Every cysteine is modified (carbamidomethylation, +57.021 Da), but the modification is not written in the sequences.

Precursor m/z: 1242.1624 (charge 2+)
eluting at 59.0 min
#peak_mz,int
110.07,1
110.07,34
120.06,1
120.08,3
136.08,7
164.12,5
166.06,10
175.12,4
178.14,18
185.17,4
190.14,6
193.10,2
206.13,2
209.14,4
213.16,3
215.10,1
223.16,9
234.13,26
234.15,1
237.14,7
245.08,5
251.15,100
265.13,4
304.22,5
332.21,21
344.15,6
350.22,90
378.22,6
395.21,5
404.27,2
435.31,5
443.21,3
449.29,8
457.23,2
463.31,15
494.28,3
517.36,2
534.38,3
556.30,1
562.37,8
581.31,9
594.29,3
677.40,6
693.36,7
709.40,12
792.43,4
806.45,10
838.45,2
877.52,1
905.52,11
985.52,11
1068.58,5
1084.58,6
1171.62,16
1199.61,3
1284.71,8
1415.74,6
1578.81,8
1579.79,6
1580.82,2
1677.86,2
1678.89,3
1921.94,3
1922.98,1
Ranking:
1. LHVIVDEVYMLSVFEKSVGYR 99%
Molecular formula: C115H179N27O32S
Calculated mass: 2482.2930 Da
Intensity explained: 80%
Protein match: 1-aminocyclopropane-1-carboxylate synthase-like protein 1 (ACCS, Q96QU6)
Residues: 281-301
Taxon: Homo sapiens
Fragment matches: 175.12 = y1, 395.21 = y3, 494.28 = y4, 581.31 = y5, 709.40 = y6, 838.45 = y7, 985.52 = y8, 1084.58 = y9, 1171.62 = y10, 1284.71 = y11, 1415.74 = y12, 1578.81 = y13, 1677.86 = y14, 1921.94 = y16, 251.15 = b2, 350.22 = b3, 463.31 = b4, 562.37 = b5, 677.40 = b6, 806.45 = b7, 905.52 = b8, 1068.58 = b9, 1199.61 = b10, 332.21 = b3-H2O, 223.16 = a2, 435.31 = a4, 534.38 = a5, 877.52 = a8, 185.17 = int. VI-CO, 209.14 = int. HV-CO, 213.16 = int. VI, 215.10 = int. VD, 237.14 = int. HV, 245.08 = int. DE, 344.15 = int. VDE, 443.21 = int. VDEV, 449.29 = int. HVIV, 457.23 = int. IVDE, 110.07 = imm(H), 120.08 = imm(F), 136.08 = imm(Y)

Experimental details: Origin (species): Homo sapiens. Proteins were digested with trypsin. Ions fragmented via HCD.